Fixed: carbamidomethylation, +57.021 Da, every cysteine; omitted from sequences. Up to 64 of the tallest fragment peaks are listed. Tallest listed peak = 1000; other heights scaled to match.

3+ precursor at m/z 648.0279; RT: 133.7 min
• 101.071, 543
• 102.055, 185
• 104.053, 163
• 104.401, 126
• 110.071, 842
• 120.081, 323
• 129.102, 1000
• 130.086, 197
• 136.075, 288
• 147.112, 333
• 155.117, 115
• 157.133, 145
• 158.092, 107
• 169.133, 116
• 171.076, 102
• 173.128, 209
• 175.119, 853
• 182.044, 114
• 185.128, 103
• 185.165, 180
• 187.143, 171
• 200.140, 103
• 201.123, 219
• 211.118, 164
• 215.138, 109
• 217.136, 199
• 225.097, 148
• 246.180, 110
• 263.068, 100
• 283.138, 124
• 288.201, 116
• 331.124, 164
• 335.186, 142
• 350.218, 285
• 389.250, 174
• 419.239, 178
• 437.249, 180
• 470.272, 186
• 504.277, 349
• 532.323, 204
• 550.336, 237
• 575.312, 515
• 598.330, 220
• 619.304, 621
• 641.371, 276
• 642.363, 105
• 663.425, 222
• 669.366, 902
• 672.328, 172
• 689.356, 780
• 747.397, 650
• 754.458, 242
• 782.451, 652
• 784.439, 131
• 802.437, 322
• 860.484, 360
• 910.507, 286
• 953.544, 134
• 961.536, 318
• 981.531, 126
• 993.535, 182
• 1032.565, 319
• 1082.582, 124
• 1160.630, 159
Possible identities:
1. ARLEQALQATLKDETVR (confidence 0.99)
Modifications: none
Chemical formula: C82H144N26O28
Error: -1.3 ppm
Backbone bonds with an ion: 11 of 16
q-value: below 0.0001
Protein: Tripartite tricarboxylate transporter family receptor (L490_1700, A0ABR4RDL8)
Location: 264-280
Species: Bordetella bronchiseptica
Observed mass: 1941.062 Da
Order not shown by the fragments: A1-E4, E14-V16
Assignments:
mz,ion
101.071,imm Q
102.055,imm E
158.092,y1-NH3
175.119,y1
211.118,b2-NH3
335.186,b6++
470.272,b4
504.277,y4
598.330,b5
619.304,y5
641.371,a6
669.366,b6
747.397,y6
754.458,a7
782.451,b7
860.484,y7
910.507,b8
961.536,y8
1032.565,y9
1082.582,b10
1160.630,y10
Looks chimeric with: LVHSIITNDM(+15.99)LNGETIR (3+), giving y2 288.201, b3 350.218, y3 389.250, b4 437.249, b5 550.336, y5 575.312, y6 689.356, y7 802.437, b9 993.535

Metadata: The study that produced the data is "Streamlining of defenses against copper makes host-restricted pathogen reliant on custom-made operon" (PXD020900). This sample is of Bordetella bronchiseptica origin. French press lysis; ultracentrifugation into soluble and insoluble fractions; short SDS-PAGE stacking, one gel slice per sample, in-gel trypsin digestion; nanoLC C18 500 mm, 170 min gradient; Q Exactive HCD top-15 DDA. Sample conditions: material: cells; medium: Stainer-Scholte medium. The protease used was trypsin. Mass spectrometer: Q Exactive.